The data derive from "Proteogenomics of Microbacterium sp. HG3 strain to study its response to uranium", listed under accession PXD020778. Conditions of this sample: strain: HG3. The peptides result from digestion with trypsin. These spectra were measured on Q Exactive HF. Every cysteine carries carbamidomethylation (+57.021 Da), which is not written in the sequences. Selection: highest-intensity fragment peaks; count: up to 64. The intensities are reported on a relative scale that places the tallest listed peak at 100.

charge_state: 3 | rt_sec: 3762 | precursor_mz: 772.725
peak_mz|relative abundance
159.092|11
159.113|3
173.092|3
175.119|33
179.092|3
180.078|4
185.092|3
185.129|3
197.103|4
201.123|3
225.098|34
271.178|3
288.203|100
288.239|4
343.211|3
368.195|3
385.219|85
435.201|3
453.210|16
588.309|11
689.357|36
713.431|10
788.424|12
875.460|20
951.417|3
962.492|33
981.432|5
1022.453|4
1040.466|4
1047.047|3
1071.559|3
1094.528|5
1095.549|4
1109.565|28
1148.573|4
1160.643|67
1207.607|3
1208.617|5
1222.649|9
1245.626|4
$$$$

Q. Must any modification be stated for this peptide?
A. Negative.

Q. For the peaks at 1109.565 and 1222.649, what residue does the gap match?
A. The match is leucine or isoleucine (L/I): gap 113.084, residue mass 113.084.

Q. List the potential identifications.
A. HSLDQRDEILFSSVTANDIR - 99%

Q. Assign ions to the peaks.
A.
173.09 → internal TA
175.12 → y1
197.10 → a2
201.12 → internal SL
225.10 → b2
271.18 → y2-17
288.20 → y2
385.22 → y3-18
435.20 → b4-18
453.21 → b4
588.31 → y5
689.36 → y6
788.42 → y7
875.46 → y8
962.49 → y9
981.43 → b8
1094.53 → b9
1109.57 → y10
1207.61 → b10
1208.62 → b10 isotope
1222.65 → y11

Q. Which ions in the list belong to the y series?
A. y1, y2, y5, y6, y7, y8, y9, y10 and y11.